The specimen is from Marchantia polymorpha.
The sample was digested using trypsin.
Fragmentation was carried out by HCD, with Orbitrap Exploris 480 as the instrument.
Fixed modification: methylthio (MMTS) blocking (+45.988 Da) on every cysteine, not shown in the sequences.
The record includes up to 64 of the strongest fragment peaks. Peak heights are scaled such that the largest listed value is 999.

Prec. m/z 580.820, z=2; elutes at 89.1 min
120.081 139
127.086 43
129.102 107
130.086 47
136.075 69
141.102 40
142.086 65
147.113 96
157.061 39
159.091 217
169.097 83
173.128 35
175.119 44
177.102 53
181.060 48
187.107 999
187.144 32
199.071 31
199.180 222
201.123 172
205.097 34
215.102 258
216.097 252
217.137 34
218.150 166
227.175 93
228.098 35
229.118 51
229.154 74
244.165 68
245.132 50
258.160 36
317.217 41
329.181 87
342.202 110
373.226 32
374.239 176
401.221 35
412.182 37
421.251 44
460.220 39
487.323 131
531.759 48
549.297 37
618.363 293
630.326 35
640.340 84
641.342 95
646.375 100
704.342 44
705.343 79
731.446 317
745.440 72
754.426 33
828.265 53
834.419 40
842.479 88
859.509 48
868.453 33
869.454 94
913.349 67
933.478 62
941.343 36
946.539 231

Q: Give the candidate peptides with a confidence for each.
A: DVSQIMLGVAK
Certainty: near certain

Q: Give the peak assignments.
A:
- 129.10: y1-H2O
- 130.09: y1-NH3
- 147.11: y1
- 187.11: a2
- 201.12: y2-NH3
- 215.10: b2
- 216.10: internal-SQ
- 217.14: internal-IM-CO
- 218.15: y2
- 244.17: y5++
- 245.13: internal-IM
- 317.22: y3
- 329.18: internal-SQI
- 374.24: y4
- 401.22: internal-MLGV
- 412.18: b4-H2O
- 460.22: internal-SQIM
- 487.32: y5
- 618.36: y6
- 731.45: y7
- 842.48: y8-NH3
- 859.51: y8
- 946.54: y9

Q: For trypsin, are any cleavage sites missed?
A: There are none.

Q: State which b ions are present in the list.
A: b2.